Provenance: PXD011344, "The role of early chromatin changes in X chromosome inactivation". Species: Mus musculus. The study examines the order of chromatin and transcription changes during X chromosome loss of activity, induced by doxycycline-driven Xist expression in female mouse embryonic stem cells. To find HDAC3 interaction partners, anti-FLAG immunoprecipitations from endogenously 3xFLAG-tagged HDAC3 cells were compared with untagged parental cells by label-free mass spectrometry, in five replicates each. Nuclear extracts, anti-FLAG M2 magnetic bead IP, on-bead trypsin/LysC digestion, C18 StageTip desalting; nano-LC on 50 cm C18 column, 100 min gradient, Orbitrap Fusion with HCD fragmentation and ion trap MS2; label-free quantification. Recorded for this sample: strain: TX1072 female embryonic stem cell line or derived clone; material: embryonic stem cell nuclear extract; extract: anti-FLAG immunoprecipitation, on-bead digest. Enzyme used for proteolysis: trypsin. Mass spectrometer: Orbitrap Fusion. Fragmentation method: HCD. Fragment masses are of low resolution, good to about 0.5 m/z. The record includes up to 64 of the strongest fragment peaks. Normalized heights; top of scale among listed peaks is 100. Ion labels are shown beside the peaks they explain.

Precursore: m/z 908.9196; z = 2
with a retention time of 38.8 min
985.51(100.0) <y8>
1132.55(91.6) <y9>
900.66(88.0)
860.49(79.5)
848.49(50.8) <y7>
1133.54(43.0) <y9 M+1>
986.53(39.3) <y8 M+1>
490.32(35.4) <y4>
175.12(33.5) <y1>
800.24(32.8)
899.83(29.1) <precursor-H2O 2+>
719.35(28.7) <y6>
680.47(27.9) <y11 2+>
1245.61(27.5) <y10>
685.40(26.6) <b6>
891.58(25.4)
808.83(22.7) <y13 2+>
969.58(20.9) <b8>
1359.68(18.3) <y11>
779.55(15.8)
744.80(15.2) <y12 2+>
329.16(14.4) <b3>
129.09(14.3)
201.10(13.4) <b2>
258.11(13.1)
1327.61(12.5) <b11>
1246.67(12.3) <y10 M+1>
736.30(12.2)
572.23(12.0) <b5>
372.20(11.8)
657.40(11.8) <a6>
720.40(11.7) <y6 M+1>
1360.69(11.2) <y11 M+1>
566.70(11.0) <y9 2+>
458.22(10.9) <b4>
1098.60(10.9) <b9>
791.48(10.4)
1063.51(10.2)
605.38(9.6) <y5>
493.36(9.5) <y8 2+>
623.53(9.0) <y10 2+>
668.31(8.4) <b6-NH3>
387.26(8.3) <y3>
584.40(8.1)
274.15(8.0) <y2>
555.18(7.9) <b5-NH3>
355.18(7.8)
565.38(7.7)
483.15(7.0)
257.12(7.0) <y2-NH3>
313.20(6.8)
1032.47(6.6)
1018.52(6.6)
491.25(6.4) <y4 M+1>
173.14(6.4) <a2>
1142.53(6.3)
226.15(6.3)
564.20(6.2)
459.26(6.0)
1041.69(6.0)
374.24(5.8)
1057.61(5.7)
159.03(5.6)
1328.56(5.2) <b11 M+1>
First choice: AEQENLFHENDCIVR (99%)
Elemental formula: C76H117N23O27S
Monoisotopic mass: 1815.8210 Da
Bond coverage: 13 of 14
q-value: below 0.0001
Taxon: Mus musculus